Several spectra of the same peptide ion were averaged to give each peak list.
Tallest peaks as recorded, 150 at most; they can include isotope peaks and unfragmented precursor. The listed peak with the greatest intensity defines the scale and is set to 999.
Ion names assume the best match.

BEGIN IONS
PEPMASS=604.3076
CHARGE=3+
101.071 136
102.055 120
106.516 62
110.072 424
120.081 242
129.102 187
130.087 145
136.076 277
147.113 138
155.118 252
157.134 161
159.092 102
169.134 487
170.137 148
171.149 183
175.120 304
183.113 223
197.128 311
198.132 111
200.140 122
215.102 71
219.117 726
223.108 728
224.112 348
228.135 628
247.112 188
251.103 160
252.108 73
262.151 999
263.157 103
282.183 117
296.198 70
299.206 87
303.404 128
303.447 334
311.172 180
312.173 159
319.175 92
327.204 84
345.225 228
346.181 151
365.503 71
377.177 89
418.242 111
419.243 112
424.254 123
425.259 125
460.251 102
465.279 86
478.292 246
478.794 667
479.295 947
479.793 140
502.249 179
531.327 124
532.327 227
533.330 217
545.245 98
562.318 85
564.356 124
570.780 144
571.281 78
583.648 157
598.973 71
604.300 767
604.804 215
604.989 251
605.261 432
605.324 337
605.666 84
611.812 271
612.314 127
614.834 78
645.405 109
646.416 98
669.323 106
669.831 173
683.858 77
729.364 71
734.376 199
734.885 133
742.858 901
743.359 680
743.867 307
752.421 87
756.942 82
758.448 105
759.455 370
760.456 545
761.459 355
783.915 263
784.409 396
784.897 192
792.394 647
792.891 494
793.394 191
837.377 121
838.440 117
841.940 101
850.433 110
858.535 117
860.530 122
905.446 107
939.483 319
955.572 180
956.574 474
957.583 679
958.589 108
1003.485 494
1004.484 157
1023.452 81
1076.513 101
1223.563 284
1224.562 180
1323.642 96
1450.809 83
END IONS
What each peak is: 175.120: y1+, 262.151: y2+, 377.177: y3+, 611.812: y10++, 669.323: y11++, 742.858: y12++, 792.394: y13++, 841.940: y14++, 228.135: b3+, 327.204: b4+, 101.071: a2+, 200.140: a3+, 299.206: a4+, 604.300: parent+++, 102.055: immonium E, 120.081: immonium F, 263.157: y2+ isotope, 612.314: y10++ isotope, 669.831: y11++ isotope, 743.359: y12++ isotope, 743.867: y12++ 2nd isotope, 792.891: y13++ isotope, 793.394: y13++ 2nd isotope
Best hit: GAVVFDNTEFRVVN[+0.9840]SR
Confidence: fairly confident
Explained intensity: 28%
From protein: Putative acyl-CoA thioester hydrolase YbhC (ybhC, P46130)
Order not shown by the fragments: G1-A2, N7-V13

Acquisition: The sample derives from Escherichia coli. Fragmentation used: HCD.